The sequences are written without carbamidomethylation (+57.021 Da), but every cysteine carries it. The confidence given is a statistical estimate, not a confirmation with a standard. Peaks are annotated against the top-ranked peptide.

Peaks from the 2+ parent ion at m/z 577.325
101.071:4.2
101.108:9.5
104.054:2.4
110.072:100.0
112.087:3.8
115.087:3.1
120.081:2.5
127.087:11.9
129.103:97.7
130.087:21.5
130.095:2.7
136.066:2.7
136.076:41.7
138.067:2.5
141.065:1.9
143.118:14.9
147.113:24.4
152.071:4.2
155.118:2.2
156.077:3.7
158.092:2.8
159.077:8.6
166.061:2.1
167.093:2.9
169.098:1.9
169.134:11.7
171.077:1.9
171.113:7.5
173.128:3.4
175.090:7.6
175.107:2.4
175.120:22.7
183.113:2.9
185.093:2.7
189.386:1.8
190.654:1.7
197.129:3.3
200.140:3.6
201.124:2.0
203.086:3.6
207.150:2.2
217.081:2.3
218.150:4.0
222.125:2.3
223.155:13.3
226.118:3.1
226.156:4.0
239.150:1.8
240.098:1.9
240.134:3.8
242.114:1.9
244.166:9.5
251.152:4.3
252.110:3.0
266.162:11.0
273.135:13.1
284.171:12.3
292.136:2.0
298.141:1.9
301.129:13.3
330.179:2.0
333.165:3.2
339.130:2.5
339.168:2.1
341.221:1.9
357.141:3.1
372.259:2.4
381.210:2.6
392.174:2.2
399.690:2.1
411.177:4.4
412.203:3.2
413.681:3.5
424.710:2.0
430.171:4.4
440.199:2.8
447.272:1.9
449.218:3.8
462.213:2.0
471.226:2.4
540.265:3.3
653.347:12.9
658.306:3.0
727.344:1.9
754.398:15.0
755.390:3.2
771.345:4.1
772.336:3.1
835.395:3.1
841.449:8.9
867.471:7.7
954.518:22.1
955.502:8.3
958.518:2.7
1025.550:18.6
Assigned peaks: a1 at 101.108, imm. H at 110.072, imm. R-17 at 112.087, y1-17 at 158.092, y1 at 175.120, b2-17 at 183.113, b2 at 200.140, b5^2+ at 251.152, y4 at 540.265, y5 at 653.347, y6 at 754.398, y7 at 867.471, y8 at 954.518, y9 at 1025.550
First choice: KASLTLNNHR, probability 0.99
Modifications: none | Molecular formula: C48H84N18O15 | Monoisotopic mass: 1152.6364 Da | Explained intensity: 31% | Bond coverage: 7 of 9 | Species: Neurospora crassa | Observed mass: 1152.635 Da

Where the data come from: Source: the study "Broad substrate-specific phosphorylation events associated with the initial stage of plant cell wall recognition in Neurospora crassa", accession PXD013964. Sample: Neurospora crassa. The sample: strain: FGSC 2489; genotype: wild type; medium: Vogel's salts, pre-grown on 2% sucrose; treatment: D-xylose; dose: 2 mM; time: 2 minute. Enzyme: trypsin. MS used: Q Exactive.